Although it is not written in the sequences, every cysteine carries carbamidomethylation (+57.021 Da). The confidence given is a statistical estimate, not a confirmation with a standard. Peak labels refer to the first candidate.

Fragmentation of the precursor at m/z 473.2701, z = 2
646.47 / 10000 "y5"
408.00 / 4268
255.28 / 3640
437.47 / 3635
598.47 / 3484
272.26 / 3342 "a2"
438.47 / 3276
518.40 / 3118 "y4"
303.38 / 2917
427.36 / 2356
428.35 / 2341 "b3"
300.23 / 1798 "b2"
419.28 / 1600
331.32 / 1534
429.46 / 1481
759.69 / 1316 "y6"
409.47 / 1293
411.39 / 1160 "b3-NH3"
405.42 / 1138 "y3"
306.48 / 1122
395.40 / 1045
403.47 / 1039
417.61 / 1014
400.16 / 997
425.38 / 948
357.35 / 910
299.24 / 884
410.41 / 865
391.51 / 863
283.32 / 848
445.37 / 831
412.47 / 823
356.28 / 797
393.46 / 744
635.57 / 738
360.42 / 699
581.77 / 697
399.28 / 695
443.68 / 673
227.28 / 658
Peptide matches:
1. WLQLVMR: 98%
PTMs: none
Molecular formula: C44H72N12O9S
Calculated mass: 944.5266 Da
Precursor error: -1.0 ppm
Explained intensity: 34%
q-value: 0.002
Species: Drosophila melanogaster
Measured neutral mass: 944.526 Da
Stretches of unproven order: V5-R7

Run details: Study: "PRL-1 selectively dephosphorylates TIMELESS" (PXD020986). The biological source of the sample is Drosophila melanogaster. The proteins underwent trypsin digestion. Spectra from LTQ Orbitrap Elite, fragmentation method CID. Fragment tolerance: 0.5 m/z.